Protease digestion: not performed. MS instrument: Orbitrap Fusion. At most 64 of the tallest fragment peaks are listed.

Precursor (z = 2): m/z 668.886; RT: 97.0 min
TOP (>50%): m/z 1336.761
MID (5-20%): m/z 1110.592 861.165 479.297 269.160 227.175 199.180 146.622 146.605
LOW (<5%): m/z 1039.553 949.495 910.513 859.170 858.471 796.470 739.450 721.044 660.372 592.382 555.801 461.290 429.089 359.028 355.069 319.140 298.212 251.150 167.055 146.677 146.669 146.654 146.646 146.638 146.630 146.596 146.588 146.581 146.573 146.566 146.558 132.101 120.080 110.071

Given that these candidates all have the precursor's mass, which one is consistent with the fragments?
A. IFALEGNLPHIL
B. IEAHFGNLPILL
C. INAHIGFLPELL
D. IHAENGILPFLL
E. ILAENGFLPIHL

Answer: E

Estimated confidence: 99%
Identified fragments: imm(H) (110.071) | imm(F) (120.080) | y(1) (132.101) | a(2) (199.180) | b(2) (227.175) | y(2)-18 (251.150) | y(2) (269.160) | b(3) (298.212) | int NGF (319.140) | y(4)-18 (461.290) | y(4) (479.297) | y(10)^2 (555.801) | y(5) (592.382) | prec-17^2 (660.372) | y(6) (739.450) | y(7) (796.470) | b(8) (858.471) | y(8) (910.513) | y(9) (1039.553) | y(10) (1110.592) | prec (1336.761)